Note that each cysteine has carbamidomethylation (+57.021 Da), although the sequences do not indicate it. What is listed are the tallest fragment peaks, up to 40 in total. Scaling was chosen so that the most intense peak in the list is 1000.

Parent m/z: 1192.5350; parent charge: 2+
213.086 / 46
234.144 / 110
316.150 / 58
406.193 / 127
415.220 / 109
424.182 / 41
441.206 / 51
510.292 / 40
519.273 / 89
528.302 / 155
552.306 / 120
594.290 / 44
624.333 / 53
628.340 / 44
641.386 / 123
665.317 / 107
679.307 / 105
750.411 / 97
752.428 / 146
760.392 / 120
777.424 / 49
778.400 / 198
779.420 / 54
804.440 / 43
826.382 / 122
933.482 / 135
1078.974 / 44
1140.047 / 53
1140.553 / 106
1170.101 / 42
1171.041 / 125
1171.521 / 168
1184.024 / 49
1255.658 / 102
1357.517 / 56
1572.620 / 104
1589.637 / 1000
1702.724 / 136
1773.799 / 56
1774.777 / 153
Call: [Carbamyl]-KGPDGLALPNNYCDFCLGDSK, probability 90%
Intensity explained: 52%
Backbone bonds with an ion: 8 of 20
Protein match: Zinc finger protein ubi-d4 (DPF2, Q92785)
Observed mass: 2383.055 Da
Stretches of unproven order: K1-D4, G5-A7, P9-D14, G18-D19, S20-K21
Annotated peaks:
- int PD, 213.086
- y2, 234.144
- y4, 406.193
- b4-NH3, 424.182
- b4, 441.206
- y5, 519.273
- b6-NH3, 594.290
- b7-NH3, 665.317
- y6, 679.307
- b8-H2O, 777.424
- b8-NH3, 778.400
- y7, 826.382
- precursor-NH3²⁺, 1184.024
- y13-NH3, 1572.620
- y13, 1589.637
- y14, 1702.724

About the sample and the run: The biological material was derived from Homo sapiens. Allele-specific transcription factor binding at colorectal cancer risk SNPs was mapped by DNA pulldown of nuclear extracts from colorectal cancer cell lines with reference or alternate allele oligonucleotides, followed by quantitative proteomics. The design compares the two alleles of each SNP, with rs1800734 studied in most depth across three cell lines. Enzyme: trypsin. Peptides were fragmented with HCD.